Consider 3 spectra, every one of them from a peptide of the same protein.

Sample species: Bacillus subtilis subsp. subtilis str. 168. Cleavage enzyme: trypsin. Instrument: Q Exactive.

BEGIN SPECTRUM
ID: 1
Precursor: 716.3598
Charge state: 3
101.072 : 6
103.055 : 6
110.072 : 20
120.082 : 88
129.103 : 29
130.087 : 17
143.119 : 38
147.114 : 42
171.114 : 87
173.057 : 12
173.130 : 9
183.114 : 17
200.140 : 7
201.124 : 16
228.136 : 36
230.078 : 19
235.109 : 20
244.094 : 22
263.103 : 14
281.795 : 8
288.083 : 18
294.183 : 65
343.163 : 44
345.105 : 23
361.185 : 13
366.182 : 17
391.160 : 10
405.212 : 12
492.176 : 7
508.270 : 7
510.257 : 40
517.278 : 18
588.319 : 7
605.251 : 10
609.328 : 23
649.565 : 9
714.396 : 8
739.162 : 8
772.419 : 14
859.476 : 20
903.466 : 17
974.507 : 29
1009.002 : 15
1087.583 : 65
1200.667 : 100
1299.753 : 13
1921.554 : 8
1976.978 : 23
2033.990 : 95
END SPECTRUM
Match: LGGDDFDQVIIDHLVSEFK (prob. 99%)
Matched peaks: y1 at 147.11, y2 at 294.18, y4 at 510.26, y5 at 609.33, y7 at 859.48, y8 at 974.51, y9 at 1087.58, y10 at 1200.67, y12^2 at 714.40, y17 at 1976.98, y18 at 2033.99, b2 at 171.11, b3 at 228.14, b4 at 343.16, y1-H2O at 129.10, y1-NH3 at 130.09, y3-H2O at 405.21, a2 at 143.12, a3 at 200.14, internal-GD at 173.06, internal-GGD at 230.08, internal-DF-CO at 235.11, internal-DQ at 244.09, internal-DF at 263.10, internal-GDD at 288.08, internal-GGDD at 345.11, internal-IDH at 366.18, internal-FDQ at 391.16, immonium Q at 101.07, immonium H at 110.07, immonium F at 120.08

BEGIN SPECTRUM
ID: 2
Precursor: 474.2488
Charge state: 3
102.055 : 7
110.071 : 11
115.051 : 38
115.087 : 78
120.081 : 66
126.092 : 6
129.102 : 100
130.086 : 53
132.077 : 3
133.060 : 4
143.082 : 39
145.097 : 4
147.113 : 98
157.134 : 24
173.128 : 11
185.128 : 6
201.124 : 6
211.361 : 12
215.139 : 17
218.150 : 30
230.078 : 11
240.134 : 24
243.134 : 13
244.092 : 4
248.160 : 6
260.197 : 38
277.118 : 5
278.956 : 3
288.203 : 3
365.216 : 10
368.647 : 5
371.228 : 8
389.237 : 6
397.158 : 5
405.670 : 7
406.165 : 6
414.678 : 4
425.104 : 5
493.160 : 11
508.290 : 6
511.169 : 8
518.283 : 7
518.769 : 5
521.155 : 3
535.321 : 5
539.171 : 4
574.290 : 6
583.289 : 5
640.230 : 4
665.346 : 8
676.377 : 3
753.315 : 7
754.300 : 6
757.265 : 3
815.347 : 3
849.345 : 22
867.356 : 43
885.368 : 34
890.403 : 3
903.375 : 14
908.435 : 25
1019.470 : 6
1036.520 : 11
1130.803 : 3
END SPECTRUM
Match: AAIEKNEFEEIK (prob. 99%)
Matched peaks: y1 at 147.11, y2 at 260.20, y3 at 389.24, y4 at 518.28, y5 at 665.35, y7 at 908.44, y8 at 1036.52, y8^2 at 518.77, y9^2 at 583.29, b2 at 143.08, y1-H2O at 129.10, y1-NH3 at 130.09, y3-H2O at 371.23, y9-H2O^2 at 574.29, a2 at 115.09, internal-AI-CO at 157.13, internal-AI at 185.13, internal-IE-CO at 215.14, internal-IE at 243.13, internal-NE at 244.09, internal-EF at 277.12, immonium E at 102.06, immonium F at 120.08

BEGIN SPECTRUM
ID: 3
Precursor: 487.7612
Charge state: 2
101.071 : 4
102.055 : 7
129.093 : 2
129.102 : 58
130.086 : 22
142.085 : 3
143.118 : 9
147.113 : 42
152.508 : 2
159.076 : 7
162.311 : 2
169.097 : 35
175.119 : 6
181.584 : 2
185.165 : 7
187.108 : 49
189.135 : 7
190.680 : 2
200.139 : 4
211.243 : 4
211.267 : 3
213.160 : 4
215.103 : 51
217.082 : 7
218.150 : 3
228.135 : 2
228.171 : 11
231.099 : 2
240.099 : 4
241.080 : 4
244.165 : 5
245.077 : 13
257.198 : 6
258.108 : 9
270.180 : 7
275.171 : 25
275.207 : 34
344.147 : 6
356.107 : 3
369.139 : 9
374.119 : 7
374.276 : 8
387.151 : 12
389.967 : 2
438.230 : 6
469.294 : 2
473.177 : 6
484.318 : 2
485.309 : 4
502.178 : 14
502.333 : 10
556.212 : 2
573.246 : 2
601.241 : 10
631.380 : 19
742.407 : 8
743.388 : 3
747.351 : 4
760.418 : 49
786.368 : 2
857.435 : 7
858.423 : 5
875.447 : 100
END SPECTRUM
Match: VDEEQVKK (prob. 99%)
Matched peaks: y1 at 147.11, y2 at 275.21, y3 at 374.28, y4 at 502.33, y5 at 631.38, y6 at 760.42, y7 at 875.45, y7^2 at 438.23, b2 at 215.10, b3 at 344.15, b5 at 601.24, y1-H2O at 129.10, y1-NH3 at 130.09, y2-H2O at 257.20, y4-NH3 at 485.31, y6-H2O at 742.41, y6-NH3 at 743.39, y7-H2O at 857.44, y7-NH3 at 858.42, a2 at 187.11, internal-QV-CO at 200.14, internal-DE-CO at 217.08, internal-QV at 228.14, internal-VK at 228.17, internal-EQ-H2O at 240.10, internal-DE at 245.08, internal-EQ at 258.11, internal-DEE-H2O at 356.11, internal-EEQ-H2O at 369.14, internal-DEE at 374.12, internal-EEQ at 387.15, internal-DEEQ at 502.18, immonium Q at 101.07, immonium E at 102.06

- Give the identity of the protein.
  Chaperone protein DnaK (dnaK, P17820).

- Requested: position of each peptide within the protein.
  LGGDDFDQVIIDHLVSEFK (197-215), VDEEQVKK (527-534), AAIEKNEFEEIK (544-555).

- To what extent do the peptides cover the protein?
  39 of 611 residues, which is 6%.